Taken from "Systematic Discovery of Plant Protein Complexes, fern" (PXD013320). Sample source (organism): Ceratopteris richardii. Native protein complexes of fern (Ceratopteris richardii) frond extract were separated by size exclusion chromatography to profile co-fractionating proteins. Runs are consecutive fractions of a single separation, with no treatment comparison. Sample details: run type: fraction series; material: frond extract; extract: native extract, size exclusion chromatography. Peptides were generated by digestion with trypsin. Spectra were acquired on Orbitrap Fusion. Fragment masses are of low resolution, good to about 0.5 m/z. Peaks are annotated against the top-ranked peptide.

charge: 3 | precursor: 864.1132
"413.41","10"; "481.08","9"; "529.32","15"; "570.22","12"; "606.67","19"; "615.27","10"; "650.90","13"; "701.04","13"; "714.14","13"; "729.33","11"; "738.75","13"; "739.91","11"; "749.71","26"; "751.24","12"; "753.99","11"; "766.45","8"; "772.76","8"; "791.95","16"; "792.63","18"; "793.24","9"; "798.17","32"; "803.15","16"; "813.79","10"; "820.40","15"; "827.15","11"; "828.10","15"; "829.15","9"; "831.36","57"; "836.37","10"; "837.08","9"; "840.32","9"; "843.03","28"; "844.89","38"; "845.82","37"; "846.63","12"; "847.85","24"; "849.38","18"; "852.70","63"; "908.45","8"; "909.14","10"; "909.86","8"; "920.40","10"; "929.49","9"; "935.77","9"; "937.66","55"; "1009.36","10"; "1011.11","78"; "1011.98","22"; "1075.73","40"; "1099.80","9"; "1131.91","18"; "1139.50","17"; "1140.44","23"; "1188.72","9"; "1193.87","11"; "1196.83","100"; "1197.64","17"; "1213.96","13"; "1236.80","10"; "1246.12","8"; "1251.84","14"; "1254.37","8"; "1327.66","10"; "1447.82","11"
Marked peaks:
529.32,y(10)(2+)
738.75,y(14)(2+)
803.15,y(15)(2+)
852.70,y(16)(2+)
909.14,y(17)(2+)
606.67,y(17)(3+)
937.66,y(18)(2+)
1011.11,y(19)(2+)
1075.73,y(20)(2+)
1139.50,y(21)(2+)
1196.83,y(22)(2+)
798.17,y(22)(3+)
1246.12,y(23)(2+)
831.36,y(23)(3+)
570.22,b(5)
Peptide call: VVNQEFGIVEGLM(ox)TTVHATTATQK
Assignment confidence: secure, 99%
Runners-up: nothing close
PTMs: oxidation on M13
Calculated monoisotopic mass: 2589.3109 Da
Precursor error: +2.7 ppm
Cleavages seen: 11 of 23
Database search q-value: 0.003
Residues the ladder does not order: G11-T14, T15-K24